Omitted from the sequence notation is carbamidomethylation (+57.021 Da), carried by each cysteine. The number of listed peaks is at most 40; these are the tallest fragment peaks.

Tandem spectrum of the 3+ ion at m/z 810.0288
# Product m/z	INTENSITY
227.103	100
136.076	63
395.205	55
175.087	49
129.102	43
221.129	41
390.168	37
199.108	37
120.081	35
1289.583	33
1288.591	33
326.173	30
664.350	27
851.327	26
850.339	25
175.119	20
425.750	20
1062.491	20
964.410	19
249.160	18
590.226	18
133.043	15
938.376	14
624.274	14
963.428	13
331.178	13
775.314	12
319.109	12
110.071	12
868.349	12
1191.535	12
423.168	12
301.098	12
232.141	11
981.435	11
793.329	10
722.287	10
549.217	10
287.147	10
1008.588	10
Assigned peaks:
m/z 175.119: y1 +R
m/z 232.141: y2 +G
m/z 395.205: y3 +Y
m/z 624.274: y5 +ND
m/z 850.339: y7 +ED[Dehydrated]
m/z 963.428: y8 +L
m/z 1062.491: y9 +V
m/z 1191.535: y10 +E
m/z 1288.591: y11 +P
m/z 793.329: b7
m/z 549.217: b5-H2O
m/z 775.314: b7-H2O
m/z 938.376: b8-H2O
m/z 221.129: a2
m/z 301.098: CGT-H2O internal
m/z 319.109: CGT internal
m/z 326.173: PEV internal
m/z 390.168: PEY internal
m/z 120.081: Imm-F
m/z 133.043: Imm-C(cam)
m/z 136.076: Imm-Y
m/z 1289.583: y11 isotope
Likeliest peptide: TFCGTPEYLAPEVLED[Dehydrated]NDYGR
Conf.: 0.30
Could also be: TFCGTPEYLAPEVLE[Dehydrated]DNDYGR, probability 0.05; something unlisted, probability 0.65
Precursor neutral mass: 2427.065 Da

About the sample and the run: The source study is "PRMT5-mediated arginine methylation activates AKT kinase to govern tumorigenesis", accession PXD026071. The sample under study is from Homo sapiens. Experimental condition: strain: HEK293T; material: cells; genotype: HA-AKT1 overexpression; time: 48 h post transfection; extract: HA immunoprecipitation, AKT1 gel band. Protein cleavage by trypsin. The fragmentation method was HCD, and the measurements were made on Orbitrap Fusion Lumos.